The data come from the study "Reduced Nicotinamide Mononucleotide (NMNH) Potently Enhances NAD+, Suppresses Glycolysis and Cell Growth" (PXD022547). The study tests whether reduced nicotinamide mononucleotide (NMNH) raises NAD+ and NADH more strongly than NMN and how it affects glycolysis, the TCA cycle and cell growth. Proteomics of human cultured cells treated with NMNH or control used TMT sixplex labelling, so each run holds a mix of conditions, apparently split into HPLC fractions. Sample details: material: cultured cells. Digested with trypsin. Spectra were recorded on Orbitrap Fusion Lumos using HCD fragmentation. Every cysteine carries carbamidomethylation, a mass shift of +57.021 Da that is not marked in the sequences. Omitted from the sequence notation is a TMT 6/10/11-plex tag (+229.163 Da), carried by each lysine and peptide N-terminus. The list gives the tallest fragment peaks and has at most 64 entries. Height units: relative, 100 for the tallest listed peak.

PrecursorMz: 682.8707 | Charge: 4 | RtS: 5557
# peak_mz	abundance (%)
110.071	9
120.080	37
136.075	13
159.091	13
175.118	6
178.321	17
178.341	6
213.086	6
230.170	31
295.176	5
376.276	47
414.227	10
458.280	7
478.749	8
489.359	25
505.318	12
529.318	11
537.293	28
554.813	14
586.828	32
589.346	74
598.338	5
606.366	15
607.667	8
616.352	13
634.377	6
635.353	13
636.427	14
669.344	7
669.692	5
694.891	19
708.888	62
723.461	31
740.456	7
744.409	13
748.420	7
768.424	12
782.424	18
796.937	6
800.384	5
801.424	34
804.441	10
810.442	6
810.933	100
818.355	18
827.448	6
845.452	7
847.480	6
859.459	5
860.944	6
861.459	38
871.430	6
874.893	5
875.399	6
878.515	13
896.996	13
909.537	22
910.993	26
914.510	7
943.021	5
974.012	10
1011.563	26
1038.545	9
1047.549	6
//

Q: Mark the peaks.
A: 175.12: y1, 589.35: y5, 295.18: y5^2, 801.42: y7, 914.51: y8, 1011.56: y9, 554.81: y10^2, 537.29: b8^2, 586.83: b9^2, 635.35: b10^2, 708.89: b11^2, 782.42: b12^2, 810.93: b13^2, 859.46: b14^2, 213.09: int(PD), 120.08: imm. F, 230.17: whole tag

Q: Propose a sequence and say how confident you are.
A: VSVTARDDVPFFGPPLPDPAVFR - 99%
Another precursor seems to contribute: IDASQTEFEKNVWSFLK, 4+, precursor 683.13. Ions: 376.28: y1, 458.28: b2, 489.36: y2, 529.32: b3, 616.35: b4, 636.43: y3, 723.46: y4, 744.41: b5, 845.45: b6, 909.54: y5